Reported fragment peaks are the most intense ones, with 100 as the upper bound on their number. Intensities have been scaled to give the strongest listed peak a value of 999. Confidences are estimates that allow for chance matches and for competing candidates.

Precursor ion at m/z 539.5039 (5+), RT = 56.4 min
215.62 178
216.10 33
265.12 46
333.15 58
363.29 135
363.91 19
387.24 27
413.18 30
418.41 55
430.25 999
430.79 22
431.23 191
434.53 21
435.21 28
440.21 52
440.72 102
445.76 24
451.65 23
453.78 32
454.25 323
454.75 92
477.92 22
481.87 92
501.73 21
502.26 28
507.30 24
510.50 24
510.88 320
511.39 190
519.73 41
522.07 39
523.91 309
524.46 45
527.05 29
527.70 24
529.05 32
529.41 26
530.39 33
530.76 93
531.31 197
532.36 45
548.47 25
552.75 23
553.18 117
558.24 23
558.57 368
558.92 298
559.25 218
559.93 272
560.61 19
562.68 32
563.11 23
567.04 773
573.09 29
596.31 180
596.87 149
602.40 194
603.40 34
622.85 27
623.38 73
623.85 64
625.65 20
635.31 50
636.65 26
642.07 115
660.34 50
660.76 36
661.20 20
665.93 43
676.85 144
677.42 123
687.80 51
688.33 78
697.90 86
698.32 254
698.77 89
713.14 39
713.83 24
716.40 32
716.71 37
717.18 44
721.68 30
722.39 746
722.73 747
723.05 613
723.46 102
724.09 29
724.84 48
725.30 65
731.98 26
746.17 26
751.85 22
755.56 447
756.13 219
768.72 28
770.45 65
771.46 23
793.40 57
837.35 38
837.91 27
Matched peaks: 333.15 y3, 430.25 y4, 215.62 y4(2+), 440.72 y12(3+), 558.92 y15(3+), 642.07 y17(3+), 698.32 y19(3+), 531.31 b2, 602.40 b3, 770.45 b5, 454.25 b6(2+), 510.88 b7(2+), 676.85 b16(3+), 722.73 b17(3+), 755.56 b18(3+), 596.31 y11(2+) or y16(3+), 532.36 b2+i, 603.40 b3+i, 771.46 b5+i
Candidate: [TMTpro]-LLAPAHLPQEQSQRPGHVPSAR (confidence 99%)
Elemental formula: C112[13C]7H194N36[15N]2O33
Theoretical neutral mass: 2692.4846 Da
Intensity explained: 40%
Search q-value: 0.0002
Neutral mass: 2692.483 Da

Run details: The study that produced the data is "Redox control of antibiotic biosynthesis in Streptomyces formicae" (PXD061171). Organism(s): Streptomyces formicae. Sample details: material: whole-cell biomass; medium: SFM agar; time: 5 days growth. enzyme=trypsin. Peptides were fragmented with CID and the spectra were recorded on Orbitrap Eclipse. Fragment masses are of low resolution, good to about 0.5 m/z.